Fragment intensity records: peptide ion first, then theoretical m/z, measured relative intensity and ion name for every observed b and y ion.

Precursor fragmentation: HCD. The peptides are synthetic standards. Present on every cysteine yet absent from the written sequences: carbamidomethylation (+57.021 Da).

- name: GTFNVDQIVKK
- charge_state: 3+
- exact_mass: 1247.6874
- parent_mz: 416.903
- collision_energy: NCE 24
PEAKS
545.82 <100>(y9++)  472.28 <30>(y8++)  159.08 <16>(b2)  147.11 <13>(y1)  730.45 <11>(y6)  415.26 <10>(y7++)  829.51 <9>(y7)  374.28 <5>(y3)  365.73 <4>(y6++)  615.42 <4>(y5)
275.21 <3>(y2)  487.36 <3>(y4)  308.21 <2>(y5++)  943.56 <2>(y8)  551.80 <1>(b10++)

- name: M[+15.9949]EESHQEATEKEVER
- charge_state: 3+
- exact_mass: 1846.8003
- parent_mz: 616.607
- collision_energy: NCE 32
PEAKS
786.37 <100>(y13++)  532.27 <66>(y4)  721.85 <59>(y12++)  678.33 <52>(y11++)  850.89 <47>(y14++)  481.25 <41>(y8++)  789.41 <33>(y6)  660.37 <32>(y5)  277.09 <31>(b2)  175.12 <30>(y1)
403.23 <29>(y3)  890.46 <29>(y7)  330.69 <24>(y5++)  961.49 <20>(y8)  1090.54 <20>(y9)  406.13 <15>(b3)  395.21 <13>(y6++)  479.68 <13>(b8++)  609.80 <13>(y10++)  887.32 <13>(b7)
1218.60 <13>(y10)

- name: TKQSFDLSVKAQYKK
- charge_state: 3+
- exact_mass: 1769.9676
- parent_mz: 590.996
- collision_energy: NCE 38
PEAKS
230.15 <100>(b2)  637.37 <93>(y5)  147.11 <85>(y1)  765.46 <76>(y6)  358.21 <65>(b3)  275.21 <58>(y2)  951.56 <57>(y8)  438.27 <43>(y3)  864.53 <27>(y7)  532.83 <26>(y9++)
590.34 <22>(y10++)  707.39 <22>(y12++)  566.33 <21>(y4)  1179.67 <21>(y10)  1064.65 <18>(y9)  383.23 <17>(y6++)  476.28 <17>(y8++)  663.87 <9>(y11++)  771.42 <9>(y13++)  1326.74 <8>(y11)
432.77 <6>(y7++)  592.31 <6>(b5)  354.17 <5>(b6++)  603.33 <5>(b11++)  820.42 <4>(b7)  907.45 <4>(b8)  1413.77 <3>(y12)  835.47 <2>(y14++)

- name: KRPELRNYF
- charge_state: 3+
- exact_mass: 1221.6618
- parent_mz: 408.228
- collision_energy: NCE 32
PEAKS
447.77 <100>(b7++)  166.09 <98>(y1)  547.79 <34>(y8++)  390.75 <32>(b6++)  529.30 <24>(b8++)  712.38 <22>(y5)  599.29 <20>(y4)  841.42 <17>(y6)  511.30 <10>(b4)  624.38 <10>(b5)
938.47 <10>(y7)  285.20 <7>(b2)  329.15 <7>(y2)  469.74 <7>(y7++)

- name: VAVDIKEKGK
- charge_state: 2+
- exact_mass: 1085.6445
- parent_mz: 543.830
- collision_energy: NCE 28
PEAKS
458.78 <100>(y8++)  817.48 <87>(y7)  494.30 <82>(y9++)  171.11 <75>(b2)  916.55 <62>(y8)  589.37 <31>(y5)  702.45 <29>(y6)  385.21 <23>(b4)  147.11 <22>(y1)  409.24 <18>(y7++)
461.27 <17>(y4)  987.58 <17>(y9)  204.13 <16>(y2)  351.73 <15>(y6++)  332.23 <14>(y3)  755.43 <12>(b7)  270.18 <11>(b3)  883.52 <10>(b8)  498.29 <9>(b5)

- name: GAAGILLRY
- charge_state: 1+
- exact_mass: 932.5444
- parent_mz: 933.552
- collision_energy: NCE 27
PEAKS
752.48 <100>(b8)  483.29 <72>(b6)  370.21 <59>(b5)  596.38 <36>(b7)  257.12 <23>(b4)  338.18 <17>(y2)  451.27 <11>(y3)  564.35 <8>(y4)  734.46 <5>(y6)  805.49 <5>(y7)
677.43 <3>(y5)

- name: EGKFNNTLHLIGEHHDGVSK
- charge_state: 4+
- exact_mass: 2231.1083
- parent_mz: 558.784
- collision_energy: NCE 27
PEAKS
664.84 <100>(y12++)  321.66 <71>(y6++)  596.31 <64>(y11++)  443.56 <57>(y12+++)  639.99 <57>(y17+++)  390.19 <36>(y7++)  539.77 <36>(y10++)  505.26 <29>(y5)  552.95 <29>(y15+++)  483.23 <21>(y9++)
590.97 <21>(y16+++)  642.32 <21>(y6)  696.01 <21>(b19+++)  147.11 <14>(y1)  234.14 <14>(y2)  390.23 <14>(y4)  521.26 <14>(b9++)  577.80 <14>(b10++)  633.97 <14>(b17+++)  721.38 <14>(y13++)
727.38 <14>(b13++)  795.90 <14>(b14++)  481.26 <7>(y13+++)

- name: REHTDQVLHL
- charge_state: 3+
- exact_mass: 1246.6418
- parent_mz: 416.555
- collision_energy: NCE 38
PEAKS
269.16 <100>(y2)  384.18 <98>(b6++)  639.28 <96>(b5)  423.21 <77>(b3)  320.15 <72>(b5++)  286.15 <66>(b2)  767.34 <58>(b6)  212.11 <36>(b3++)  382.24 <19>(y3)  262.63 <14>(b4++)
866.41 <14>(b7)  132.10 <13>(y1)  524.26 <7>(b4)  433.71 <6>(b7++)  481.31 <4>(y4)  979.50 <3>(b8)  724.40 <2>(y6)

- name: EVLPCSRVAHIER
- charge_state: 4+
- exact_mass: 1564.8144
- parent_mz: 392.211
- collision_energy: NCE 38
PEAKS
564.29 <100>(y9++)  175.12 <53>(y1)  417.25 <31>(y3)  484.28 <29>(y8++)  408.88 <25>(y10+++)  612.82 <22>(y10++)  304.16 <18>(y2)  554.30 <15>(y4)  625.34 <13>(y5)  277.66 <11>(y4++)
724.41 <9>(y6)  376.53 <7>(y9+++)  229.12 <4>(b2)  313.17 <2>(y5++)  323.19 <2>(y8+++)  362.71 <2>(y6++)  440.76 <2>(y7++)

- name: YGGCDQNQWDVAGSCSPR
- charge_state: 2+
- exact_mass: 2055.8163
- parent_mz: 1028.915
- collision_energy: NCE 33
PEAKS
734.33 <100>(y7)  663.29 <83>(y6)  948.42 <80>(y9)  1134.50 <68>(y10)  833.39 <56>(y8)  272.17 <24>(y2)  1262.56 <23>(y11)  606.27 <21>(y5)  1376.60 <19>(y12)  359.20 <17>(y3)
519.23 <17>(y4)  553.17 <17>(b5)  681.23 <11>(b6)  795.27 <10>(b7)  923.33 <10>(b8)  438.14 <9>(b4)  175.12 <7>(y1)  278.11 <6>(b3)  1109.41 <3>(b9)  1224.44 <3>(b10)
1504.66 <3>(y13)  221.09 <2>(b2)

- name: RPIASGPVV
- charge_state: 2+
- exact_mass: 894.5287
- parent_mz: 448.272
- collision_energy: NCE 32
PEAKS
582.34 <100>(b6)  778.46 <15>(b8)  118.09 <12>(y1)  291.67 <4>(b6++)  340.20 <4>(b7++)  254.16 <2>(b2)  367.25 <2>(b3)  438.28 <2>(b4)  525.31 <2>(b5)  679.39 <1>(b7)

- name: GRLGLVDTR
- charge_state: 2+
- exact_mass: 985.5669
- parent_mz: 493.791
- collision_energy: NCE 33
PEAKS
276.17 <100>(y2)  711.41 <75>(b7)  660.37 <8>(y6)  175.12 <7>(y1)  773.45 <6>(y7)  214.13 <4>(b2)  497.32 <3>(b5)  596.39 <3>(b6)  490.26 <2>(y4)  603.35 <1>(y5)
812.46 <1>(b8)